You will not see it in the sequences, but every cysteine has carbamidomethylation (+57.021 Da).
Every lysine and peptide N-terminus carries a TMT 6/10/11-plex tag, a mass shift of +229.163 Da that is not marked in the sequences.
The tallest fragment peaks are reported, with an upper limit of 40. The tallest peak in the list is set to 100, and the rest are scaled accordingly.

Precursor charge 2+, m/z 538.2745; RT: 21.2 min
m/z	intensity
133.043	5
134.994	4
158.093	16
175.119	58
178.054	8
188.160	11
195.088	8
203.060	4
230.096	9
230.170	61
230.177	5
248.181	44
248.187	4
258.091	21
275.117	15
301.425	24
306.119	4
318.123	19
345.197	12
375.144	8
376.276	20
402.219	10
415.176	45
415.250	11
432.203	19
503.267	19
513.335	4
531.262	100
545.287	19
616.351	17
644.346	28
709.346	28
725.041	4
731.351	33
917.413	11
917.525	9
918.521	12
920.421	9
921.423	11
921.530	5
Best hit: DGEIPCR (95%)
Share of listed intensity explained: 65%
Cleavages seen: 5 of 6
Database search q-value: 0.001
Species: Mus musculus
Observed mass: 1074.534 Da
Stretches of unproven order: P5-C6
Ions assigned: C(cam) immonium at 133.043; y1-NH3 at 158.093; y1 at 175.119; PC-CO internal at 230.096; tag ion at 230.170; PC internal at 258.091; y2-NH3 at 318.123; b1 at 345.197; b2 at 402.219; y3-NH3 at 415.176; y3 at 432.203; a3 at 503.267; b3 at 531.262; y4 at 545.287; a4 at 616.351; b4 at 644.346; y6 at 731.351

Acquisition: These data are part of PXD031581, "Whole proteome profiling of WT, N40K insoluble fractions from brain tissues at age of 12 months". Biological source: Mus musculus. Recorded for this sample: run type: fraction series; material: hippocampus; time: 12 months of age; extract: RIPA-insoluble fraction (8 M urea, 2% SDS); tmt mix: wild type and N40K transgenic; fraction: 15. Proteins were proteolysed with trypsin. MS/MS on Q Exactive HF, fragmentation by HCD.